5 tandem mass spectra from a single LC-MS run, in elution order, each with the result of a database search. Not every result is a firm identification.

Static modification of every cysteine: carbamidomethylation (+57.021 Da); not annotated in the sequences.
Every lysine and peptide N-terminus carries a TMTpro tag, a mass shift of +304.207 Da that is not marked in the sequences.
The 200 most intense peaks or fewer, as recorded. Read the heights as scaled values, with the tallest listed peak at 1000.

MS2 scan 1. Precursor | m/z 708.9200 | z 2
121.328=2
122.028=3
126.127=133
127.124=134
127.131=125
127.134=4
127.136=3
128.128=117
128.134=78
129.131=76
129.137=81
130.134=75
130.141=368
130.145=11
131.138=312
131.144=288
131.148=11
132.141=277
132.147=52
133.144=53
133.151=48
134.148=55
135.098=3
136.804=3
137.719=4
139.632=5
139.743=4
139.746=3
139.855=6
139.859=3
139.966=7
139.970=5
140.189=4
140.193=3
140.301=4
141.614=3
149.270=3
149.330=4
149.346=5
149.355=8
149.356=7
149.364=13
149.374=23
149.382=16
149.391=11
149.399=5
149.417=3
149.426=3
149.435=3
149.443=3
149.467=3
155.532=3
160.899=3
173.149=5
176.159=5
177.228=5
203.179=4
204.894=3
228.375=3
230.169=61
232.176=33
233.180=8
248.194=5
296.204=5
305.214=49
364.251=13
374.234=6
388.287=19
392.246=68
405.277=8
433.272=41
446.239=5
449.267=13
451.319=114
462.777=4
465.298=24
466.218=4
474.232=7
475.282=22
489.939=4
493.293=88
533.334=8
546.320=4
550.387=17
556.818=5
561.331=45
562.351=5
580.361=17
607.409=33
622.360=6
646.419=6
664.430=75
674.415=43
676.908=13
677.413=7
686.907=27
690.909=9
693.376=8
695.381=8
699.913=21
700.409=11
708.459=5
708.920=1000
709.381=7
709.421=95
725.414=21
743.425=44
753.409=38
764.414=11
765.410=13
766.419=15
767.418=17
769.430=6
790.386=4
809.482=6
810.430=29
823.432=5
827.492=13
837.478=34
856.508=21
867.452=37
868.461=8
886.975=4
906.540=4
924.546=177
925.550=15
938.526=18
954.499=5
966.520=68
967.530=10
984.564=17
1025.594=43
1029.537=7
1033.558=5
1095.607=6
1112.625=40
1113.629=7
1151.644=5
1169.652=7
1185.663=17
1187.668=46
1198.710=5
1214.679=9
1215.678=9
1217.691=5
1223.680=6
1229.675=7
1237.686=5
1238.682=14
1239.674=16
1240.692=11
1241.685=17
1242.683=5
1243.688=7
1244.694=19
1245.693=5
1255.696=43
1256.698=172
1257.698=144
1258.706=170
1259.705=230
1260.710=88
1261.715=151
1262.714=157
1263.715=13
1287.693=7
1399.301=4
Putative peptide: STPYGGVK, probability 99%
Formula: C52[13C]14H107N11[15N]4O18; Precursor mass error: -1.1 ppm
Ions assigned:
126.127	reporter ion
127.124	reporter ion
127.131	reporter ion
127.134	reporter ion
127.136	reporter ion
128.128	reporter ion
128.134	reporter ion
129.131	reporter ion
129.137	reporter ion
130.134	reporter ion
130.141	reporter ion
130.145	reporter ion
131.138	reporter ion
131.144	reporter ion
131.148	reporter ion
132.141	reporter ion
132.147	reporter ion
133.144	reporter ion
133.151	reporter ion
134.148	reporter ion
305.214	intact tag
364.251	a1
392.246	b1
451.319	y1
462.777	y6(2+)
465.298	a2
474.232	internal PYGGV
475.282	b2-18
493.293	b2
550.387	y2
562.351	a3
607.409	y3
646.419	y4-18
664.430	y4
699.913	parent-18(2+)
700.409	parent-18(2+) isotope
708.920	parent(2+)
709.421	parent(2+) isotope
725.414	a4
753.409	b4
810.430	b5
827.492	y5
867.452	b6
868.461	b6 isotope
924.546	y6
925.550	y6 isotope
938.526	a7
966.520	b7
967.530	b7 isotope
1025.594	y7

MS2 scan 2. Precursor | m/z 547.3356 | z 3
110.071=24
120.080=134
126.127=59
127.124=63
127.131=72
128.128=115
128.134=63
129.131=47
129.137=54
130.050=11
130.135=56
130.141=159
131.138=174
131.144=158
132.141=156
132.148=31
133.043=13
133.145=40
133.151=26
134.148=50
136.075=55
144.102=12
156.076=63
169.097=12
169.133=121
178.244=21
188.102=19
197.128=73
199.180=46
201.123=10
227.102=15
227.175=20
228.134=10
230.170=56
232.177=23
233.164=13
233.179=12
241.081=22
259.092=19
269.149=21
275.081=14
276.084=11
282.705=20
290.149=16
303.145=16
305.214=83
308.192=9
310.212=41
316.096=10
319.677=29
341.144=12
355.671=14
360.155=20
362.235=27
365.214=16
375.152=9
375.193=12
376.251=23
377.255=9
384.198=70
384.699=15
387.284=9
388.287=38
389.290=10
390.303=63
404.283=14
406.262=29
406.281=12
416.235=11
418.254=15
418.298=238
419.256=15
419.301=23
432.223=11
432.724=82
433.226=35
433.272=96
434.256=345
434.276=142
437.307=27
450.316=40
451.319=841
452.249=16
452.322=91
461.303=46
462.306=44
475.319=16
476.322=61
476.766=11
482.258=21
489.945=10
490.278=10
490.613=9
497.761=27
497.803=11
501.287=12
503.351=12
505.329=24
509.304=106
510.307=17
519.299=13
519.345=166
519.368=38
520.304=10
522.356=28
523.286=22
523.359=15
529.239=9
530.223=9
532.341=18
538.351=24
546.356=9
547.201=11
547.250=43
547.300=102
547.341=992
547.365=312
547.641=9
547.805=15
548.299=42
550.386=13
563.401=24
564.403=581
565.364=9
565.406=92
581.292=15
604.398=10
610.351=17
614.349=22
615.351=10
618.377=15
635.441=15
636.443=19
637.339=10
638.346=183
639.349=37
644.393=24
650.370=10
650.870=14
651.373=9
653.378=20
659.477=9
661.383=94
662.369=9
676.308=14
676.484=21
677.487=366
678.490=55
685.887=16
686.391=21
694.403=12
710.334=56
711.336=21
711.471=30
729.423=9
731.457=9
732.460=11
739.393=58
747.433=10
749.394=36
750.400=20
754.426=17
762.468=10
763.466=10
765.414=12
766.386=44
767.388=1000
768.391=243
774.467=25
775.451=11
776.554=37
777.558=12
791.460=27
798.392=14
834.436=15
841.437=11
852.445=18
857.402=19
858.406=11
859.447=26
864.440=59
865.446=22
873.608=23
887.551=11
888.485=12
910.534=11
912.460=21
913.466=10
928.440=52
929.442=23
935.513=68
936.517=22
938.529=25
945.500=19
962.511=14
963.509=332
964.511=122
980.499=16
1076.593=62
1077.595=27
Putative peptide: GFEEPVLLK, probability 99%
Formula: C65[13C]14H128N12[15N]4O20; Precursor mass error: +0.5 ppm
Ions assigned:
120.080	immonium F
126.127	reporter ion
127.124	reporter ion
127.131	reporter ion
128.128	reporter ion
128.134	reporter ion
129.131	reporter ion
129.137	reporter ion
130.135	reporter ion
130.141	reporter ion
131.138	reporter ion
131.144	reporter ion
132.141	reporter ion
132.148	reporter ion
133.145	reporter ion
133.151	reporter ion
134.148	reporter ion
169.133	internal PV-28
197.128	internal PV
199.180	internal LL-28
227.102	internal EP
227.175	internal LL
241.081	internal EE-18
259.092	internal EE
282.705	y2(2+)
305.214	intact tag
310.212	internal PVL
362.235	b1
437.307	y5(2+)
451.319	y1
452.322	y1 isotope
509.304	b2
510.307	b2 isotope
564.403	y2
565.406	y2 isotope
610.351	a3
638.346	b3
639.349	b3 isotope
659.477	y3-18
677.487	y3
678.490	y3 isotope
739.393	a4
767.388	b4
768.391	b4 isotope
776.554	y4
777.558	y4 isotope
864.440	b5
865.446	b5 isotope
873.608	y5
935.513	a6
936.517	a6 isotope
945.500	b6-18
963.509	b6
964.511	b6 isotope
1076.593	b7
1077.595	b7 isotope

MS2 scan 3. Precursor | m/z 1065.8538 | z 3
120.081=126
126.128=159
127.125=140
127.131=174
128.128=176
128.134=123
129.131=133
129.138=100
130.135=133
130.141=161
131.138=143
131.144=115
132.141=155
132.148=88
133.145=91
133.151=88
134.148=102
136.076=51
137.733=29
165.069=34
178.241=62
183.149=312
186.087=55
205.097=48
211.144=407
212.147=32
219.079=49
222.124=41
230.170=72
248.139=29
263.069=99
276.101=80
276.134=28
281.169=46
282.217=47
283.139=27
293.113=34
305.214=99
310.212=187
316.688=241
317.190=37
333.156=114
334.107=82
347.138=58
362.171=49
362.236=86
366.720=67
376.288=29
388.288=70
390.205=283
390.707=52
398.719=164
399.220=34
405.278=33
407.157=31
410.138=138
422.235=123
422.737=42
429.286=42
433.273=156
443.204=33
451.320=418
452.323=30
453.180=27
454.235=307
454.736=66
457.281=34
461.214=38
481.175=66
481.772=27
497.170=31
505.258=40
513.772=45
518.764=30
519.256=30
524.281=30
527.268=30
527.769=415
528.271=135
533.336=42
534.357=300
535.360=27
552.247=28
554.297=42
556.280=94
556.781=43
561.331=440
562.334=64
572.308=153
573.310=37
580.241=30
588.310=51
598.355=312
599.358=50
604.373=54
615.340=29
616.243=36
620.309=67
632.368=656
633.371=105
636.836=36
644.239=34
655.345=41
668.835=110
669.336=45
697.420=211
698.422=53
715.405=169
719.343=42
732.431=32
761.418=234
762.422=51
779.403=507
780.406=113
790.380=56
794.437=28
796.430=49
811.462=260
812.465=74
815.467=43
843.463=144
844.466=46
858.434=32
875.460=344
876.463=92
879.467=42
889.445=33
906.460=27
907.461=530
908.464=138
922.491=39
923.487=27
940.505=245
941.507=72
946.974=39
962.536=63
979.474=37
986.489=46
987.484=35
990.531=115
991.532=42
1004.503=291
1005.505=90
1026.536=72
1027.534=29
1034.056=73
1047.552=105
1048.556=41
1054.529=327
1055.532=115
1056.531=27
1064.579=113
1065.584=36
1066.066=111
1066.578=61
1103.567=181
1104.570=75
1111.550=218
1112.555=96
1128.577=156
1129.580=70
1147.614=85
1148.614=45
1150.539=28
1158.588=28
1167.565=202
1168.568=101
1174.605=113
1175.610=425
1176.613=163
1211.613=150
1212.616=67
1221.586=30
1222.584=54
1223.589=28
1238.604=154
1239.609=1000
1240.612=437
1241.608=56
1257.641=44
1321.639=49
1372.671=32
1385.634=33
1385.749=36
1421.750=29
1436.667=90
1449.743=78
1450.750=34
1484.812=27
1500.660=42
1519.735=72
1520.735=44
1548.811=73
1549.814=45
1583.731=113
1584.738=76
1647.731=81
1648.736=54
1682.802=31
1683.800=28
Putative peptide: GAQAM[Oxidation]QFGQPLVFDMAYENYM[Dioxidation]K, probability 50% / GAQAM[Oxidation]QFGQPLVFDM[Dioxidation]AYENYMK, probability 35%
Localization is not certain.
Ions assigned (first sequence):
120.081	immonium F
126.128	reporter ion
127.125	reporter ion
127.131	reporter ion
128.128	reporter ion
128.134	reporter ion
129.131	reporter ion
129.138	reporter ion
130.135	reporter ion
130.141	reporter ion
131.138	reporter ion
131.144	reporter ion
132.141	reporter ion
132.148	reporter ion
133.145	reporter ion
133.151	reporter ion
134.148	reporter ion
136.076	immonium Y
283.139	internal GQP
305.214	intact tag
310.212	internal PLV
333.156	internal QFG
347.138	internal QAM[Oxidation]
362.171	internal VFD
362.236	b1
405.278	a2
407.157	internal YEN
433.273	b2
451.320	y1
452.323	y1 isotope
457.281	internal PLVF
461.214	internal QFGQ
481.175	internal DMAY
533.336	a3
561.331	b3
562.334	b3 isotope
572.308	internal PLVFD
573.310	internal PLVFD isotope
604.373	a4
615.340	b4-17
632.368	b4
633.371	b4 isotope
715.405	b5-64
779.403	b5
780.406	b5 isotope
843.463	b6-64
844.466	b6-64 isotope
879.467	a6
889.445	b6-18
907.461	b6
908.464	b6 isotope
990.531	b7-64
991.532	b7-64 isotope
1026.536	a7
1027.534	a7 isotope
1047.552	b8-64
1048.556	b8-64 isotope
1054.529	b7
1055.532	b7 isotope
1056.531	b7 2nd isotope
1111.550	b8
1112.555	b8 isotope
1175.610	b9-64
1176.613	b9-64 isotope
1211.613	a9
1212.616	a9 isotope
1222.584	b9-17
1223.589	b9-17 isotope
1239.609	b9
1240.612	b9 isotope
1241.608	b9 2nd isotope
1385.634	y8
1385.749	b11-64
1421.750	a11
1449.743	b11
1450.750	b11 isotope
1484.812	b12-64
1500.660	y9
1548.811	b12
1549.814	b12 isotope
1647.731	y10
1648.736	y10 isotope

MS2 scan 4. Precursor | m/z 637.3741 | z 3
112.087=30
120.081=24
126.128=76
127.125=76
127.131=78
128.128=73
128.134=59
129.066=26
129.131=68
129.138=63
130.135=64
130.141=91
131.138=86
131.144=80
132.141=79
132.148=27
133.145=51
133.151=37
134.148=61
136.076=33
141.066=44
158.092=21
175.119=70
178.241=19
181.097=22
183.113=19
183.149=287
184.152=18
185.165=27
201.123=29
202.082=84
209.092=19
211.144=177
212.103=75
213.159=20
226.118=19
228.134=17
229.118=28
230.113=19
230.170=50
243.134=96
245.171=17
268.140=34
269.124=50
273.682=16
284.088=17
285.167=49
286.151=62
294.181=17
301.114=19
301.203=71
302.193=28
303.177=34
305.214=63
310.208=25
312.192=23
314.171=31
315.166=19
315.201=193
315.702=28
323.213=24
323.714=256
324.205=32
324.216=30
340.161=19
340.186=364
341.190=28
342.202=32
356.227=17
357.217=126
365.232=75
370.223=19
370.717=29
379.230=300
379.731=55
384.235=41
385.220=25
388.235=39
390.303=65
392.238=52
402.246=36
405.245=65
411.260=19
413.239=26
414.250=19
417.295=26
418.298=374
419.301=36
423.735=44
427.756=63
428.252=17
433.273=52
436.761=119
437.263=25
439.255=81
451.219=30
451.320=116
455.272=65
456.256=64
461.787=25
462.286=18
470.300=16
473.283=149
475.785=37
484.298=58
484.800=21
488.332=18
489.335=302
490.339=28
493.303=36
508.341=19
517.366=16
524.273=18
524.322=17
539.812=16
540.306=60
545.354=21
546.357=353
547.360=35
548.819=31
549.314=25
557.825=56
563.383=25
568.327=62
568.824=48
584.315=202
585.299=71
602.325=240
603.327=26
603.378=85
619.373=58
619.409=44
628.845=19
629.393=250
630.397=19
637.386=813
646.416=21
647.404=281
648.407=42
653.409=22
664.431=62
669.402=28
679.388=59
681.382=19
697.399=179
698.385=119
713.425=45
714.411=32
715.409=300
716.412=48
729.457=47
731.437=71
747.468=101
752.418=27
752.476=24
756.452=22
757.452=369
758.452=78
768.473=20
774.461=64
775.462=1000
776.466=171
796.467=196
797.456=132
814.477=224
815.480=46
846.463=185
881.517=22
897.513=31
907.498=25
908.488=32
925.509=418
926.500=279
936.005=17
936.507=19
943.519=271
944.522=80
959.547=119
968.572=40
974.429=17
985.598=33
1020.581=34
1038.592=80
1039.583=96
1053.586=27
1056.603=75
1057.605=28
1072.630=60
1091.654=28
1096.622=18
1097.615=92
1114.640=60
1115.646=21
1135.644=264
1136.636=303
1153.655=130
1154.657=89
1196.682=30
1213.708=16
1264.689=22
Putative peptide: none found

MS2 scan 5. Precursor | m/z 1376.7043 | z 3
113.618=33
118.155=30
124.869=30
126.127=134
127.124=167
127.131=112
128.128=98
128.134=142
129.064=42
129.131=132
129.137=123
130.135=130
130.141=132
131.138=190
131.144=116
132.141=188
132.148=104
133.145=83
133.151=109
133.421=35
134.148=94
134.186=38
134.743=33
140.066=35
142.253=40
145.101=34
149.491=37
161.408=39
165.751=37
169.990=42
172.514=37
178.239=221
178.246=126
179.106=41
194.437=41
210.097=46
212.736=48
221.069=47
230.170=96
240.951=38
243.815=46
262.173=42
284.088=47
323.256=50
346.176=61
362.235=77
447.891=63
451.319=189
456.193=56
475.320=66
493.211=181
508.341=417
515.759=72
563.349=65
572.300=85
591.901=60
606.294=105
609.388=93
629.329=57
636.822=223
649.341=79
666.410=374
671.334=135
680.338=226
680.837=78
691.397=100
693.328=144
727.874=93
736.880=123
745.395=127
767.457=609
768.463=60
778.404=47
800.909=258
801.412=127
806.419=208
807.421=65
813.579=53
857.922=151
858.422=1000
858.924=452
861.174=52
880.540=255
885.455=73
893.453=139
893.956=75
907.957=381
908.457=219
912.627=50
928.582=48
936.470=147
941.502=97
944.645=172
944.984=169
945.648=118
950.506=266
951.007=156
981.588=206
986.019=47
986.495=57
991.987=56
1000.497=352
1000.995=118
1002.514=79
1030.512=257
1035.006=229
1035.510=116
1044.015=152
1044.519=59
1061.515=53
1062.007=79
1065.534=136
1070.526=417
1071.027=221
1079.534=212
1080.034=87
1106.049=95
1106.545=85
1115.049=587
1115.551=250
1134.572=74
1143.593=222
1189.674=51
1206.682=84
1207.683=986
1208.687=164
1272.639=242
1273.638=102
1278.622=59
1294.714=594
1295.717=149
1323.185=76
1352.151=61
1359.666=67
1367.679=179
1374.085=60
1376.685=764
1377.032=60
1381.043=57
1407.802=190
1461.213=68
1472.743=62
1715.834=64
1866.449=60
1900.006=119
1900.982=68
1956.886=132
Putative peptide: not identified

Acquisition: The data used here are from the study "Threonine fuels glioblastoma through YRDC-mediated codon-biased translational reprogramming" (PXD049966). Sample source (organism): Homo sapiens. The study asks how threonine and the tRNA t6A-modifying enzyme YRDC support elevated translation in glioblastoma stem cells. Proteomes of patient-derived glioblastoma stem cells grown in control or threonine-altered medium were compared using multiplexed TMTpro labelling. Recorded for this sample: strain: GSC456; material: glioblastoma stem cells; health: glioblastoma; fraction: 04. Digestion protease: trypsin. The mass spectrometer used was Orbitrap Fusion Lumos, with HCD as the fragmentation method.